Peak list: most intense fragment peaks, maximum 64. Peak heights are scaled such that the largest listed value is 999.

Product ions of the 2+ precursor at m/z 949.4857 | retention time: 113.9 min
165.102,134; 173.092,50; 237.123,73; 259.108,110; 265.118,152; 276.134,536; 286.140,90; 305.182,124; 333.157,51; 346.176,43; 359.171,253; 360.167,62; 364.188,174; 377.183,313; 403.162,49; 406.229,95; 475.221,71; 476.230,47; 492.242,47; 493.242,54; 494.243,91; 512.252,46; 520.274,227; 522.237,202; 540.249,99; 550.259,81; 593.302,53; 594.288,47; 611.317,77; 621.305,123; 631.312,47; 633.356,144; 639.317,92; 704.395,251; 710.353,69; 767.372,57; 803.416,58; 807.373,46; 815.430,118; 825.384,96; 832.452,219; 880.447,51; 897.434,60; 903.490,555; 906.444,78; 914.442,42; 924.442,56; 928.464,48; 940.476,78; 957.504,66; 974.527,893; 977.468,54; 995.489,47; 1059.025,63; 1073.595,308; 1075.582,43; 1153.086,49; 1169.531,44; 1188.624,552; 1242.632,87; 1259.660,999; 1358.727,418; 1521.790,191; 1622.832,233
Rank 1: FQTYVADVAAQALNTSAK (99%)
Modifications: none; Elemental formula: C84H132N22O28; Monoisotopic mass: 1896.9581 Da; Matched intensity: 87%; Bond coverage: 14 of 17; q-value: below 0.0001; Observed mass: 1896.957 Da
Annotated peaks: 237.123 -> internal TY-CO, 259.108 -> b2-NH3, 265.118 -> internal TY, 276.134 -> b2, 286.140 -> internal VAD, 305.182 -> y3, 346.176 -> internal TYV-H2O, 359.171 -> b3-H2O, 364.188 -> internal TYV, 377.183 -> b3, 406.229 -> y4, 492.242 -> internal QTYV, 512.252 -> a4, 520.274 -> y5, 522.237 -> b4-H2O, 540.249 -> b4, 611.317 -> a5, 621.305 -> b5-H2O, 633.356 -> y6, 639.317 -> b5, 704.395 -> y7, 710.353 -> b6, 803.416 -> y16-NH3^2, 807.373 -> b7-H2O, 815.430 -> y8-NH3, 825.384 -> b7, 832.452 -> y8, 903.490 -> y9, 906.444 -> b8-H2O, 924.442 -> b8, 940.476 -> prec-H2O^2, 957.504 -> y10-NH3, 974.527 -> y10, 977.468 -> b9-H2O, 995.489 -> b9, 1073.595 -> y11, 1188.624 -> y12, 1242.632 -> y13-NH3, 1259.660 -> y13, 1358.727 -> y14, 1521.790 -> y15, 1622.832 -> y16

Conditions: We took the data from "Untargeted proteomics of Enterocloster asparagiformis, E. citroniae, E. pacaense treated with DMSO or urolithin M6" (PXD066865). Sample conditions: material: cell lysate; treatment: vehicle (DMSO); time: 4 h. The protein sample was treated with trypsin for digestion. Analysis was carried out on Orbitrap Fusion.